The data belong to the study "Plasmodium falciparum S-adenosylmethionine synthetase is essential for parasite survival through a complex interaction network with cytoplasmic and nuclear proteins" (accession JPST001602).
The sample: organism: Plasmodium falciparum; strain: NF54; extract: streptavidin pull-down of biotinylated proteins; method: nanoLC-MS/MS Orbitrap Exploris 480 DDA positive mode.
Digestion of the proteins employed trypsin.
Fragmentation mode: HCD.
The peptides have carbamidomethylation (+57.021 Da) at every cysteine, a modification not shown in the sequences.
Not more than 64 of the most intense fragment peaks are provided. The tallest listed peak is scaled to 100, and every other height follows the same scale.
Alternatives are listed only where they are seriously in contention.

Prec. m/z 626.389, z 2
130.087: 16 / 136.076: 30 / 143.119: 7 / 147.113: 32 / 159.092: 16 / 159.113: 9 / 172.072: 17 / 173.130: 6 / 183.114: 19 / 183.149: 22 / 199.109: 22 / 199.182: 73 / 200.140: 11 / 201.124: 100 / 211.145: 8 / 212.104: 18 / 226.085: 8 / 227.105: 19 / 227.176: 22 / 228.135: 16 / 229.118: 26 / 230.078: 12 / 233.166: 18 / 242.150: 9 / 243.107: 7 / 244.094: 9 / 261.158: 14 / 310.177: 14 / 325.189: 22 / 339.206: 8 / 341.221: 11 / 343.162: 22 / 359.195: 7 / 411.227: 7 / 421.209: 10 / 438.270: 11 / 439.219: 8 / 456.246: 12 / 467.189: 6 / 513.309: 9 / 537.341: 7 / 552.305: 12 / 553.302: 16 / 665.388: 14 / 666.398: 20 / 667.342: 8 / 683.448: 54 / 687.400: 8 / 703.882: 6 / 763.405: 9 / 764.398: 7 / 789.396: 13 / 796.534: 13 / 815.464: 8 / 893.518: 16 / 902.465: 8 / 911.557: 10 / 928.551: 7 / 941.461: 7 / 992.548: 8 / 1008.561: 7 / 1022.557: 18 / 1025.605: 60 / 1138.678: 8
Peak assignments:
y1: 147.113
y6: 683.448
y7: 796.534
y8: 911.557
y9: 1025.605
y9++: 513.309
y10: 1138.678
b2: 227.176
b3: 341.221
b4: 456.246
b6: 666.398
b8: 893.518
y1-NH3: 130.087
y9-NH3: 1008.561
b4-NH3: 439.219
b5-NH3: 552.305
b7-NH3: 763.405
a2: 199.182
int LPN: 325.189
int LND: 343.162
int LPNL: 438.270
int PNLIV: 537.341
Peptide call: ILNDLPNLIVK
Estimated confidence: secure
Modifications: none
Formula: C58H102N14O16
Theoretical neutral mass: 1250.7598 Da
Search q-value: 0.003
Measured neutral mass: 1250.763 Da
Peptide ends: one end was not made by the enzyme
Order not fixed by the main ion series: N7-L8, I9-V10